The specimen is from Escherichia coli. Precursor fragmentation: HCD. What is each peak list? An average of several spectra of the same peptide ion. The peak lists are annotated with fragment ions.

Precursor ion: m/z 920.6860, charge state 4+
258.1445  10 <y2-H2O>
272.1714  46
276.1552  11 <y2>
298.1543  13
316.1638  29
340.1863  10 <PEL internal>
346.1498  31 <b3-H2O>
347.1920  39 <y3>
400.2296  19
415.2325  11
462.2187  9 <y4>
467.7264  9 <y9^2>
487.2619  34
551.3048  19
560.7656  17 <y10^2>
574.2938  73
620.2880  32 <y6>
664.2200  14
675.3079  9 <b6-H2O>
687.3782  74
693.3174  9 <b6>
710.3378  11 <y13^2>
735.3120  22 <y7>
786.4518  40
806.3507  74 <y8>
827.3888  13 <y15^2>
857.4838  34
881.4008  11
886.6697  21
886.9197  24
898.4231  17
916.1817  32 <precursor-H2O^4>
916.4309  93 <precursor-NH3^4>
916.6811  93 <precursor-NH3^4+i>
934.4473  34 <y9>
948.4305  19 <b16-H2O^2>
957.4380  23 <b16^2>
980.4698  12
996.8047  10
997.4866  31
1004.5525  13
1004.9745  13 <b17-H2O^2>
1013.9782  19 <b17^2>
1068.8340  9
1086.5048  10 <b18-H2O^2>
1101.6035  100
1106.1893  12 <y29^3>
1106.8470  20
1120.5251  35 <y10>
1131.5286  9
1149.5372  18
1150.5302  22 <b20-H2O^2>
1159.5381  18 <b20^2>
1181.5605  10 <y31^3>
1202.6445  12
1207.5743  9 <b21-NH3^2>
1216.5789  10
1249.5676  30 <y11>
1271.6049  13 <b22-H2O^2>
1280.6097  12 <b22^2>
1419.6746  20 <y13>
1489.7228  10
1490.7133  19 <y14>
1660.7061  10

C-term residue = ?
The residue is lysine (K).

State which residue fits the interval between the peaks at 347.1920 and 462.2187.
Spacing 115.0267 -> aspartate (D), residue mass 115.0269.

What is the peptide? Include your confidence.
HPELTDMVIFRENSEDIYAGIEWKADSADAEK
Conf.: 0.99

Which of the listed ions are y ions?
y2, y3, y4, y6, y7, y8, y9, y10, y11, y13, y14, y15, y29 and y31.

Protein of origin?
Isocitrate dehydrogenase [NADP] (icd, P08200), residues 143 to 174.